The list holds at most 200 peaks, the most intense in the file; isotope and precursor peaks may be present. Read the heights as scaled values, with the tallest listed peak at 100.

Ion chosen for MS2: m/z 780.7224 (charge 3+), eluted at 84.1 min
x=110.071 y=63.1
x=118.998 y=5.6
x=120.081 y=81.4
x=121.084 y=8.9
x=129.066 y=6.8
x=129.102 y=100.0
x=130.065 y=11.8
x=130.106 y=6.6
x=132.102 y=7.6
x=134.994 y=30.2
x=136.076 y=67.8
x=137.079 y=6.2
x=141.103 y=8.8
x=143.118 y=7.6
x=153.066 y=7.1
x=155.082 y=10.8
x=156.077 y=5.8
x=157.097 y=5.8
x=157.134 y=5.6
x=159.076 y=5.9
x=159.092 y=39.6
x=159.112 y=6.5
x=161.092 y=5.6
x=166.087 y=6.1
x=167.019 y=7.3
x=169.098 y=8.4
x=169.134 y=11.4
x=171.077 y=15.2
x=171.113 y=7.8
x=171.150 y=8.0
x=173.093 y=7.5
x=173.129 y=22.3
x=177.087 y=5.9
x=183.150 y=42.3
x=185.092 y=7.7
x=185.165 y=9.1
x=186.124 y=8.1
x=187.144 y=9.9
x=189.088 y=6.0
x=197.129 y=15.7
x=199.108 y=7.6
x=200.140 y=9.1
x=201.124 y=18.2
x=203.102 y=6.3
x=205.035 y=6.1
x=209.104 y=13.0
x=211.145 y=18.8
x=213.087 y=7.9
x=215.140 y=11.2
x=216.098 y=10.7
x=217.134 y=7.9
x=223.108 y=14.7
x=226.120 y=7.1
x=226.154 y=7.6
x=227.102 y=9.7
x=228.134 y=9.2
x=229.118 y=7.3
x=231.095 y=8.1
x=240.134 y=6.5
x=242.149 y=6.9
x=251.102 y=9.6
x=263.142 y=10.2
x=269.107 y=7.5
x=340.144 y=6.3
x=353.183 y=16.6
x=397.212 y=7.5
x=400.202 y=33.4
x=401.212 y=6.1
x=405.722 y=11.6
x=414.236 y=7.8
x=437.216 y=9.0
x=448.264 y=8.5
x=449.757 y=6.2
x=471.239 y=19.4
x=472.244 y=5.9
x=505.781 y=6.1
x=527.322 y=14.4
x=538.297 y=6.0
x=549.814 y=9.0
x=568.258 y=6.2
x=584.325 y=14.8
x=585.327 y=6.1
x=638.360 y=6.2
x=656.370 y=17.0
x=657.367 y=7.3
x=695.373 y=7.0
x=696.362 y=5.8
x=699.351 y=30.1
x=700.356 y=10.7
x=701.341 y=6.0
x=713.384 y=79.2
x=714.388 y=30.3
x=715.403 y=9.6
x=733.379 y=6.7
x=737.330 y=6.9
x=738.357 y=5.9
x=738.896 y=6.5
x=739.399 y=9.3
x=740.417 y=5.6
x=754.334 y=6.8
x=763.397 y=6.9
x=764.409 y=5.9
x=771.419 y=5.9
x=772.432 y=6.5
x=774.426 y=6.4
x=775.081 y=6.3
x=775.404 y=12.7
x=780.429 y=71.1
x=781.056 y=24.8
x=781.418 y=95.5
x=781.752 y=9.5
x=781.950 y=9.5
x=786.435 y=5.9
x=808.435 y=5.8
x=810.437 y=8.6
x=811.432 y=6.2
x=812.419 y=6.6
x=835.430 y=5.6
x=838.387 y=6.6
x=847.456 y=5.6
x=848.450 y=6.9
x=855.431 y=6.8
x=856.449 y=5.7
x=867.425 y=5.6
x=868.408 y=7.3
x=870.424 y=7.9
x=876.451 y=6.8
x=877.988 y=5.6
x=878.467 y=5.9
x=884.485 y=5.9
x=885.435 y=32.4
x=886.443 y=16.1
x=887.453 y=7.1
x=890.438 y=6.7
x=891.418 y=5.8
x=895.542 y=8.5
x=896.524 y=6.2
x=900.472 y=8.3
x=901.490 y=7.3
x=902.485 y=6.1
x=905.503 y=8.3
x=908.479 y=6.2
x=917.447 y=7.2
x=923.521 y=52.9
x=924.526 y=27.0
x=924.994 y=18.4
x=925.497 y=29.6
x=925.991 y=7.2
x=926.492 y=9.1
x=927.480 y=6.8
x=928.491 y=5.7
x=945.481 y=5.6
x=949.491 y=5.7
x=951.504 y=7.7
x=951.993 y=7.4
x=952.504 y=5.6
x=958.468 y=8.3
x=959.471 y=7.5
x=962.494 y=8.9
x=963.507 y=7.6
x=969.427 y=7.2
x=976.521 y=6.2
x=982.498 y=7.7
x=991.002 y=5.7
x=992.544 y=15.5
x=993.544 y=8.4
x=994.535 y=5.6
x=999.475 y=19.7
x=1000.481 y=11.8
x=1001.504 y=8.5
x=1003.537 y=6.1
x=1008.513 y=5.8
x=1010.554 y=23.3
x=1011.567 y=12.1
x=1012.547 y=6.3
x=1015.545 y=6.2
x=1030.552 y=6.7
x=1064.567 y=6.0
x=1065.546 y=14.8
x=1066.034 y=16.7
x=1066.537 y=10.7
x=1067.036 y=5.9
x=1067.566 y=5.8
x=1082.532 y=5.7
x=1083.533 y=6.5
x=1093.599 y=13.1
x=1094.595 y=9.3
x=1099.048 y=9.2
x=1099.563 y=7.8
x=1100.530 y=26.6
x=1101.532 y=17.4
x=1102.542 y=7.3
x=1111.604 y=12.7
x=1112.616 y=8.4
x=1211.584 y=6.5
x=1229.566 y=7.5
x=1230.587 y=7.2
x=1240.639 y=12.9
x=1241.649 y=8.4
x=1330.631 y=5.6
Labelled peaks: 132.102 y1 +I | 263.142 y2 +M | 400.202 y3 +H | 471.239 y4 +A | 584.325 y5 +I | 699.351 y6 +D | 885.435 y7 +W | 999.475 y8 +N | 1100.530 y9 +T | 1229.566 y10 +E | 186.124 b2 +KG | 414.236 b4 +VE | 527.322 b5 +I | 656.370 b6 +E | 713.384 b7 +G | 810.437 b8 +P | 405.722 b8++ | 923.521 b9 +L | 1010.554 b10 +S | 505.781 b10++ | 1111.604 b11 +T | 1240.639 b12 +E | 867.425 y7-H2O | 169.098 b2-NH3 | 397.212 b4-NH3 | 199.108 b4-NH3++ | 695.373 b7-H2O | 696.362 b7-NH3 | 905.503 b9-H2O | 992.544 b10-H2O | 1093.599 b11-H2O | 340.144 AHM internal | 437.216 DIAH internal | 110.071 immonium H | 159.092 immonium W | 472.244 y4 isotope | 585.327 y5 isotope | 700.356 y6 isotope | 714.388 b7 isotope | 886.443 y7 isotope | 887.453 y7 2nd isotope | 924.526 b9 isotope | 993.544 b10-H2O isotope | 1000.481 y8 isotope | 1094.595 b11-H2O isotope | 1101.532 y9 isotope | 1102.542 y9 2nd isotope | 1112.616 b11 isotope | 1241.649 b12 isotope
Best match: KGVEIEGPLSTETNWDIAHMI (confidence 99%)
Molecular formula: C103H162N26O34S
Explained intensity: 33%
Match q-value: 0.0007
Source protein: Proteasome subunit beta type-4 (PSMB4, P28070)
Measured neutral mass: 2339.145 Da

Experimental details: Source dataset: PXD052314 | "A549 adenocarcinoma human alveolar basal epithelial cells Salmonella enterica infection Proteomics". The study's record names Escherichia coli and Homo sapiens. Recorded for this sample: strain: A549; material: cells. No protease was used to prepare these peptides. Instrument used: Orbitrap Exploris 480. Fragmentation used: HCD.